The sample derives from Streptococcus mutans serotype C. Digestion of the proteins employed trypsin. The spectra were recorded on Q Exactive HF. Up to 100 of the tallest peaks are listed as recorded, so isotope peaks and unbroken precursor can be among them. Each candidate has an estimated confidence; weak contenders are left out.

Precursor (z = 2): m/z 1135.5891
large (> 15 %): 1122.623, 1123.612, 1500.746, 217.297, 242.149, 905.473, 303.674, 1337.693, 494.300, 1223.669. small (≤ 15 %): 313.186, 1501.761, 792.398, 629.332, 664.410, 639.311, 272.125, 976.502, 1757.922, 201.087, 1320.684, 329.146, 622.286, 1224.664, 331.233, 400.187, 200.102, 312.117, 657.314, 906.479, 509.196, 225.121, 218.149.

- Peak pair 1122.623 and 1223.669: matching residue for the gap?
  The peaks are 101.046 apart, matching threonine (T) with residue mass 101.048.

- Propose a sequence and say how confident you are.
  {"IQAEAGSLYNTPPTYGIYIAK": 0.99}

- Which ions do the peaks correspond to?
  218.149	y2
331.233	y3
494.300	y4
664.410	y6
1122.623	y10
1223.669	y11
1337.693	y12
1500.746	y13
1757.922	y16
242.149	b2
313.186	b3
657.314	b7
1320.684	y12-NH3
225.121	b2-NH3
639.311	b7-H2O
200.102	QA internal
201.087	AE internal
272.125	AEA internal
329.146	QAE internal
629.332	PPTYGI internal
1224.664	y11 iso1
1501.761	y13 iso1